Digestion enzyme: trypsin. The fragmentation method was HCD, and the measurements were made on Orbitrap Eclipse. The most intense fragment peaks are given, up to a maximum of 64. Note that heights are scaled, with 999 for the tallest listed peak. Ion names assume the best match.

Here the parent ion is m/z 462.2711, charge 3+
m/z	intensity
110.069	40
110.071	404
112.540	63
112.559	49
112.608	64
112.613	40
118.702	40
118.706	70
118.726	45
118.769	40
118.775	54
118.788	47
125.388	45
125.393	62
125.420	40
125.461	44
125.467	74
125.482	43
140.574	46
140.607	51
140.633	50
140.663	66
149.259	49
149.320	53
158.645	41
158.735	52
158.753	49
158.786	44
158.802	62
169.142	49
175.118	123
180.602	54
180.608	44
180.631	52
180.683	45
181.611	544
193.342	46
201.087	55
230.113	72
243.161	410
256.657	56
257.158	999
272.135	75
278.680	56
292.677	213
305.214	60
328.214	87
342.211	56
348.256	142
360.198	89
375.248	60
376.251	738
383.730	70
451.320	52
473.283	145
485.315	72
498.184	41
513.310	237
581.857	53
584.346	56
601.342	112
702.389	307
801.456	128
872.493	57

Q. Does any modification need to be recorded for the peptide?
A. Yes. What should be reported: a TMTpro tag on the N-terminus.

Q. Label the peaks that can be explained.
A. 175.118 = y1 +R, 360.198 = y3 +AN, 180.602 = y3++, 473.283 = y4 +L, 601.342 = y5 +Q, 702.389 = y6 +T, 801.456 = y7 +V, 872.493 = y8 +A, 376.251 = b1 +(+304.21)-A, 513.310 = b2 +H, 257.158 = b2++, 584.346 = b3 +A, 292.677 = b3++, 342.211 = b4++ +V, 272.135 = y2-NH3, 383.730 = b5-H2O++, 348.256 = a1, 485.315 = a2, 230.113 = int(TQ), 110.071 = immonium H, 305.214 = tag ion

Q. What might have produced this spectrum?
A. (+304.21)-AHAVTQLANR
Assignment confidence: 0.99

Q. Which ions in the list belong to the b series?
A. b1, b2, b3 and b4.

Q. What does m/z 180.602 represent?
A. m/z 180.602 = y3++; the last 3 residues (ANR), charge 2+.